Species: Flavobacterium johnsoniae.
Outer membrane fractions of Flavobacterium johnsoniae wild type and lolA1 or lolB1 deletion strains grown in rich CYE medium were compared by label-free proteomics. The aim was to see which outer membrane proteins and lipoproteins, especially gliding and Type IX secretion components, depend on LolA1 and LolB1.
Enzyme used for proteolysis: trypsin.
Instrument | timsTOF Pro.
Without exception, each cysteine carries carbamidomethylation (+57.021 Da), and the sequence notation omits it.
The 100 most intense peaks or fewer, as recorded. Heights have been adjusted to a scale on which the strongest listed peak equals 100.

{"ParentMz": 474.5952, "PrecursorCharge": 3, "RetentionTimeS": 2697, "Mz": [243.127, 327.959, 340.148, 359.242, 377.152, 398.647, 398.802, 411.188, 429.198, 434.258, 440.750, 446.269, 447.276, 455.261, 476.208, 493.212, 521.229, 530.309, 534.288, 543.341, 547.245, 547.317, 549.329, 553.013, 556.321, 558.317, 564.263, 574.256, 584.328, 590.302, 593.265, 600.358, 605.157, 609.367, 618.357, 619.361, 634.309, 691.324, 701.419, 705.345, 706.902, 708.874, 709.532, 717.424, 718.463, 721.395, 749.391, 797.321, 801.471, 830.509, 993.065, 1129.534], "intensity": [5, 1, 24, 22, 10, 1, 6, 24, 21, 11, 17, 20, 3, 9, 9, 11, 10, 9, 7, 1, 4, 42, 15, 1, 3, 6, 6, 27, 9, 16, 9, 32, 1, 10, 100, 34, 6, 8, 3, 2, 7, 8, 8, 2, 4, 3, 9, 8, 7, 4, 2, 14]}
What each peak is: 359.24 is y3 | 446.27 is y4 | 547.32 is y5 | 618.36 is y6 | 717.42 is y7 | 830.51 is y8 | 429.20 is b4 | 705.35 is b6 | 340.15 is b3-H2O | 411.19 is b4-H2O | 574.26 is b5-H2O | 447.28 is y4 isotope | 619.36 is y6 isotope
Suggested sequence: ELDAYLVATSIAR
Conf.: 99%
Modified residues: none; Mass error: +5.3 ppm; Intensity explained: 52%; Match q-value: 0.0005; Species: Flavobacterium johnsoniae; Neutral mass: 1420.764 Da; Specificity: one end was not made by the enzyme; Stretches of unproven order: E1-A4, I11-R13